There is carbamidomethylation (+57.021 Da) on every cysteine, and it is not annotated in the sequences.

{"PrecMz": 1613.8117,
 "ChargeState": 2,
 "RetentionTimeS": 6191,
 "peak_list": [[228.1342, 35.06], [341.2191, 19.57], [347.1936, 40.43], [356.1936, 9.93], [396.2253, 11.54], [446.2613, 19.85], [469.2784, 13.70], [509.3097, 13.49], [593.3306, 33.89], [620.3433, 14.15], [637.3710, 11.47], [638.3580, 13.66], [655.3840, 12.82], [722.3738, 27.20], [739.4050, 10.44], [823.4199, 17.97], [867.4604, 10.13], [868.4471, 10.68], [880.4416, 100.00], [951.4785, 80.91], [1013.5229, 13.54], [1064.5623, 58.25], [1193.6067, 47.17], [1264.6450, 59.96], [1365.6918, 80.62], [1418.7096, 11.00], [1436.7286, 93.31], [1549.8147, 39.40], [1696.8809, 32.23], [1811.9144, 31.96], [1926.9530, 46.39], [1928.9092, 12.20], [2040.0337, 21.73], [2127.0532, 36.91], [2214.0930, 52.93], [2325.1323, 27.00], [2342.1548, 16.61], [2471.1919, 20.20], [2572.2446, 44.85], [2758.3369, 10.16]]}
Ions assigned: 347.1936: y3, 446.2613: y4, 593.3306: y5, 722.3738: y6, 823.4199: y7, 880.4416: y8, 951.4785: y9, 1064.5623: y10, 1193.6067: y11, 1264.6450: y12, 1365.6918: y13, 1436.7286: y14, 1549.8147: y15, 1696.8809: y16, 1811.9144: y17, 1926.9530: y18, 2040.0337: y19, 2127.0532: y20, 2214.0930: y21, 2342.1548: y22, 2471.1919: y23, 2572.2446: y24, 2758.3369: y26, 228.1342: b2, 341.2191: b3, 469.2784: b4, 655.3840: b6, 1013.5229: b9, 1418.7096: y14-H2O, 2325.1323: y22-NH3, 637.3710: b6-H2O, 638.3580: b6-NH3, 739.4050: b7-NH3, 867.4604: b8-H2O, 868.4471: b8-NH3, 356.1936: int. NLQ
Match: LNLQSVTEQSSLDDFLATAELAGTEFVAEK
Probability: 99%
Intensity explained: 96%
Taxon: Homo sapiens
Neutral mass: 3225.609 Da

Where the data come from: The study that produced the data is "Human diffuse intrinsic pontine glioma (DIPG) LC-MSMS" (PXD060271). Sample origin: Homo sapiens. Sample details: material: cells; extract: anti-Flag immunoprecipitation. Protein digestion was performed with trypsin. MS instrument: Q Exactive HF | fragmentation: HCD.